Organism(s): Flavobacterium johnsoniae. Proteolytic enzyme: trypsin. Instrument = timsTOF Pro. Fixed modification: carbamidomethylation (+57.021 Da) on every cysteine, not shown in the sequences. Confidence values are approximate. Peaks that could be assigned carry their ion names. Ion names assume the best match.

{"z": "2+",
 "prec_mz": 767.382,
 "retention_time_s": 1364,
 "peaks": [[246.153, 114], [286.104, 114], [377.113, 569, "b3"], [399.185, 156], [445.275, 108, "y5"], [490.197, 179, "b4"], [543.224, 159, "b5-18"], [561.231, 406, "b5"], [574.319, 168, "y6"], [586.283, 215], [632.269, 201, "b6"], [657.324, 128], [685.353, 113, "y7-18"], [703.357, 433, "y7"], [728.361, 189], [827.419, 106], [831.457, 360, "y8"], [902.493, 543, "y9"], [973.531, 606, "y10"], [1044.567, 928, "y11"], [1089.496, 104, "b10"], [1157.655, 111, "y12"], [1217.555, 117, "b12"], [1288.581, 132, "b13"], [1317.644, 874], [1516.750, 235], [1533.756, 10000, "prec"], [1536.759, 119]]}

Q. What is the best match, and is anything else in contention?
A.
* SECLAAAKEEGAAVK (near certain)

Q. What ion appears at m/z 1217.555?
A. What appears at m/z 1217.555 is b12, namely the first 12 residues (SECLAAAKEEGA), charge 1+.

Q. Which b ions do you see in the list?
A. b3, b4, b5, b6, b10, b12 and b13.

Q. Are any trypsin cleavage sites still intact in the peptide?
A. 1; cleavage was missed after K8.